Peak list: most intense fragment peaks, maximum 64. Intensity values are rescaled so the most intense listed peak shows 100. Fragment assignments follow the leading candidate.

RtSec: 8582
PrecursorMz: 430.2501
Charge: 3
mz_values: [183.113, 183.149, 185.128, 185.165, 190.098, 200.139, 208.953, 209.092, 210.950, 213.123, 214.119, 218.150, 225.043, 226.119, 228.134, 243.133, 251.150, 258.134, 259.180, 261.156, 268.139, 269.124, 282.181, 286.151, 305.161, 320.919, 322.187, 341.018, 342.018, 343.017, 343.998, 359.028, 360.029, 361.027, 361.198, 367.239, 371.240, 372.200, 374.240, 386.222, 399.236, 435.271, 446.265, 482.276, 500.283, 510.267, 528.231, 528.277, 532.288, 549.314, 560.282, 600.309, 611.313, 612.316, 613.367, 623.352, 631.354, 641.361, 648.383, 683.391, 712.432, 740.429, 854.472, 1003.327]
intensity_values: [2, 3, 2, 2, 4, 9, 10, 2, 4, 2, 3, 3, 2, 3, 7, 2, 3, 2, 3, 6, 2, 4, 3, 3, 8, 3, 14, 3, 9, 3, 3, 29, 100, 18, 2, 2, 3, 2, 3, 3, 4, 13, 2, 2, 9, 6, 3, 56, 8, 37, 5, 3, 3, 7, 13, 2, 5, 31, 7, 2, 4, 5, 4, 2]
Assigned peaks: {"322.187": "y2", "435.271": "y3", "549.314": "y4", "648.383": "y5", "286.151": "b2", "399.236": "b3", "528.277": "b4", "641.361": "b5", "740.429": "b6", "854.472": "b7", "305.161": "y2-17", "532.288": "y4-17", "631.354": "y5-17", "268.139": "b2-18", "269.124": "b2-17", "510.267": "b4-18", "623.352": "b5-18", "371.240": "a3", "500.283": "a4", "613.367": "a5", "712.432": "a6", "200.139": "internal NI-28", "214.119": "internal VN", "228.134": "internal NI", "243.133": "internal IE"}
Peptide candidates:
- ERIEIVNIFR (99%)
Modified residues: none
Elemental formula: C58H97N17O16
Precursor error: -1.1 ppm
Matched intensity: 50%
Cleavages seen: 7 of 9
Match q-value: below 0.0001
Measured neutral mass: 1287.728 Da
Stretches of unproven order: E1-R2, F9-R10

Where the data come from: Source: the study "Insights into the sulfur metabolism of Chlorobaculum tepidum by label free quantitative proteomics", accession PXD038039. Biological source: Chlorobaculum tepidum TLS. Experimental condition: material: whole cell lysate; time: 20 hours post incubation. The enzyme used for digestion was trypsin. The fragments were produced by HCD.